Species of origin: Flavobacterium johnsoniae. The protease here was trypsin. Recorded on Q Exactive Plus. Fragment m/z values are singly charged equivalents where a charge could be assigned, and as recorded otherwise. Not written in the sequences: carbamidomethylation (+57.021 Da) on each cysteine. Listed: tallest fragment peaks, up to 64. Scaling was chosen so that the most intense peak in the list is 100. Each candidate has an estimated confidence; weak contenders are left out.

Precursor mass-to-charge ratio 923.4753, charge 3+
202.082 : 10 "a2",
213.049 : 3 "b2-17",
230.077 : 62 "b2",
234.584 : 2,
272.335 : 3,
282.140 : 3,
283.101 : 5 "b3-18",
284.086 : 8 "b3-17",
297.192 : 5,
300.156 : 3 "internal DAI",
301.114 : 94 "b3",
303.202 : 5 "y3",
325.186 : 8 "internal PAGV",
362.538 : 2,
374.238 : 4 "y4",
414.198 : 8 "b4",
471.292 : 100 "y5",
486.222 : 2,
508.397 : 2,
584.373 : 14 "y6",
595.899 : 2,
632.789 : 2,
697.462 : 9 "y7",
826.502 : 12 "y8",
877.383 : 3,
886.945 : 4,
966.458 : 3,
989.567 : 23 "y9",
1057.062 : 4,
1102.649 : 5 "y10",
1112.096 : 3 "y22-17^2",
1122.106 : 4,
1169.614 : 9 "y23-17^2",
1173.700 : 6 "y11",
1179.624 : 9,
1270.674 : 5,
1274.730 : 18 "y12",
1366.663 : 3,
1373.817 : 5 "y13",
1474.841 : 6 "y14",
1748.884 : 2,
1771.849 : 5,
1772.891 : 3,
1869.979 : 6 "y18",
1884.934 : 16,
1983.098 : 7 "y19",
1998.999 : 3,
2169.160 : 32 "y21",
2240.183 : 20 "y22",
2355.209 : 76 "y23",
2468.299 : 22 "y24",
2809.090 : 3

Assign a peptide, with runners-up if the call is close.
1. NDAIDAGELGSNHTVTALYEIIPAGVK (0.99)

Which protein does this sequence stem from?
Ca-activated chloride channel family protein (SAMN05444388_102617, A0A1M5JNH1), residues 563 to 589; the same sequence is also encoded elsewhere (other genes: 1).

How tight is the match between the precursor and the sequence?
Expected m/z 923.4749; deviation +0.4 ppm.

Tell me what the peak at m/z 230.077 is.
m/z 230.077 is due to b2, that is, the first 2 residues (ND), charge 1+.